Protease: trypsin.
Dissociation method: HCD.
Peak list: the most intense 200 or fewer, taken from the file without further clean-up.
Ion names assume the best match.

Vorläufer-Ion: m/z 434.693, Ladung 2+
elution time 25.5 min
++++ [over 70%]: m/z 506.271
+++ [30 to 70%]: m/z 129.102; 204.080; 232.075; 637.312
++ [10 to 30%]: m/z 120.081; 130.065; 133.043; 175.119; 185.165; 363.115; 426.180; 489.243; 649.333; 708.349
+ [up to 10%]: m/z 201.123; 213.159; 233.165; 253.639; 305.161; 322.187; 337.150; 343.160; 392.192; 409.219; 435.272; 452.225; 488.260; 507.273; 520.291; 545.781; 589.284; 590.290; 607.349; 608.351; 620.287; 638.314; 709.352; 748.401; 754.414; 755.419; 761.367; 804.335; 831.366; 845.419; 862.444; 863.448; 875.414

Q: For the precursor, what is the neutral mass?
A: Using (m/z − 1.00728) × 2, the mass is 867.371 Da.

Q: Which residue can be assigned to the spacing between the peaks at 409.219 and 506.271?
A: Subtraction gives 97.052, which matches the residue mass of proline (P) (97.053).

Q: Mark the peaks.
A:
- 120.081: F immonium
- 133.043: a1+
- 175.119: y1+
- 204.080: a2+
- 232.075: b2+
- 253.639: y4++
- 305.161: y2-NH3+
- 322.187: y2+
- 363.115: b3+
- 392.192: y3-NH3+
- 409.219: y3+
- 426.180: p-NH3++
- 488.260: y4-H2O+
- 489.243: y4-NH3+
- 506.271: y4+
- 507.273: y4+ iso1
- 620.287: y5-NH3+
- 637.312: y5+
- 638.314: y5+ iso1
- 708.349: y6+
- 709.352: y6+ iso1

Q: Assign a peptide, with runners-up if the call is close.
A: C(cam)AMPSFR
P(correct): 99%
Could also be: none

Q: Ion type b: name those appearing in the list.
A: b2 and b3.

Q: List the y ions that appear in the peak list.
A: y1, y2, y3, y4, y5 and y6.

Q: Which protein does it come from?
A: Wings apart-like protein homolog (WAPL, Q7Z5K2), residues 685 to 691.

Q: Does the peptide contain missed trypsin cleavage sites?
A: No missed sites.